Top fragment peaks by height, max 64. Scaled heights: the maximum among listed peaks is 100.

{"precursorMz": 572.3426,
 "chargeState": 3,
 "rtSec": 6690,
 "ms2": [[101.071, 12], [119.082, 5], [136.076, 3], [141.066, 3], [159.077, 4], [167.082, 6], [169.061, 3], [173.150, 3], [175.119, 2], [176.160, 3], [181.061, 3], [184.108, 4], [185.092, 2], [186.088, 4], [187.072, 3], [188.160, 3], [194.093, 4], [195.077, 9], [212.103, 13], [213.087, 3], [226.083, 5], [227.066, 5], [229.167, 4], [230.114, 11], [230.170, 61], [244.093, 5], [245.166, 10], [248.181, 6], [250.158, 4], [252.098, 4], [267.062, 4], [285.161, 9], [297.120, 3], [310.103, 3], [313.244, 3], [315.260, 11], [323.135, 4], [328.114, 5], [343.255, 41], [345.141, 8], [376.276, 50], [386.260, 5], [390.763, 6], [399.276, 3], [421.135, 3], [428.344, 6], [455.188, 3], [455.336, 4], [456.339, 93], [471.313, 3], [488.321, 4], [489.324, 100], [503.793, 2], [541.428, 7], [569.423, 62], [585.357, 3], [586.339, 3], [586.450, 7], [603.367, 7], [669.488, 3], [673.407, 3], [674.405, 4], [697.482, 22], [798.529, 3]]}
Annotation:
376.276  y1 +K(+229.16)
489.324  y2 +P(+15.99)
245.166  y2++
603.367  y3 +N
674.405  y4 +A
343.255  b1 +(+229.16)-L
456.339  b2 +L
569.423  b3 +I
697.482  b4 +Q
798.529  b5 +T
471.313  y2-H2O
585.357  y3-H2O
586.339  y3-NH3
315.260  a1
428.344  a2
541.428  a3
669.488  a4
159.077  int. DA-CO
186.088  int. AN
187.072  int. DA
212.103  int. QT-H2O
230.114  int. QT
244.093  int. QD
345.141  int. TQD
101.071  imm(Q)
230.170  whole tag
Sequence: (+229.16)-LLIQTQDANP(+15.99)K(+229.16)
How sure: high
Could also be: nothing close
Modified residues: a TMT 6/10/11-plex tag on the N-terminus, oxidation on P10 and a TMT 6/10/11-plex tag on K11; Formula: C70[13C]8H133N17[15N]2O23; Theoretical neutral mass: 1714.0031 Da; Precursor mass error: +1.7 ppm; Intensity explained: 78%; Bonds covered: 9 of 10; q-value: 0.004; Measured neutral mass: 1714.006 Da; Residues whose order the peaks leave open: Q6-D7

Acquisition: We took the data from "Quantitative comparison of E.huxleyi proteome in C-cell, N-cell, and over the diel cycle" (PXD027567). The specimen is from Emiliania huxleyi. Quantitative TMT proteomics of whole-cell Emiliania huxleyi proteome over a 24 hour light/dark cycle, and comparing calcifying C-cells with non-calcifying N-cells. The design samples time points across the diel cycle. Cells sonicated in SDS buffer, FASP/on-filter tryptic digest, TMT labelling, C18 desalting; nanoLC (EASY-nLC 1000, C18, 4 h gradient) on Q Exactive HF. enzyme=trypsin. Measured on Q Exactive HF (HCD).